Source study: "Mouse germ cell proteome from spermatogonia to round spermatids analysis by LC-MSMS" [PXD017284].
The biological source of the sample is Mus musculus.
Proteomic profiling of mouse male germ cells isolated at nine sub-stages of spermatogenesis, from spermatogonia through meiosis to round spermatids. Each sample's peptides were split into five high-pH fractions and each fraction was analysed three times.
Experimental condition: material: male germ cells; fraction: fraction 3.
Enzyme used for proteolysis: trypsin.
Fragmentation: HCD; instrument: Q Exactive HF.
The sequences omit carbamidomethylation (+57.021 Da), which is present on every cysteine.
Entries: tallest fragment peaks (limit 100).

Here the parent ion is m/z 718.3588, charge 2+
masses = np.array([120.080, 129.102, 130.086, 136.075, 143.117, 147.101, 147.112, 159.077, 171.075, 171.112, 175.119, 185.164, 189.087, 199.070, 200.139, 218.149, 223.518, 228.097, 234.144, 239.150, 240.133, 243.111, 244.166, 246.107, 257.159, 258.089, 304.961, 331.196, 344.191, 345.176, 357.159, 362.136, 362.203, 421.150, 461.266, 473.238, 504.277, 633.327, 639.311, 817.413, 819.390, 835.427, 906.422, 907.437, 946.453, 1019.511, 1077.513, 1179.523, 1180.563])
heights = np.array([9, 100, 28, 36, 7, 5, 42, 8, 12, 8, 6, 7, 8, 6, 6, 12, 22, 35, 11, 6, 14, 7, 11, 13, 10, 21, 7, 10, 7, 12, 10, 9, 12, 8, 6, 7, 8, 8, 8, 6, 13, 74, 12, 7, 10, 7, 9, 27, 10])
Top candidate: TSGLNQPTFQQSK
Chance of being right: 99%
Theoretical neutral mass: 1434.7103 Da
From protein: CCR4-NOT transcription complex subunit 1 (Cnot1, Q6ZQ08)
Residues: 810-822
Protein's organism: Mus musculus
Observed mass: 1434.703 Da
Peptide ends: one end was not made by the enzyme
Order not shown by the fragments: T1-S2, P7-F9
Peaks accounted for: {"y1-H2O+": 129.102, "y7+": 835.427, "y1+": 147.112, "b3-H2O+": 228.097, "y1-NH3+": 130.086, "b3+": 246.107, "y3-NH3+": 345.176, "b2-H2O+": 171.075, "y3+": 362.203, "y2+": 234.144, "b9+": 946.453, "y9+": 1077.513, "immonium F": 120.080, "internal-GL": 171.112, "b2+": 189.087, "y3-H2O+": 344.191, "b5+": 473.238, "internal-GL-CO": 143.117, "y7-H2O+": 817.413}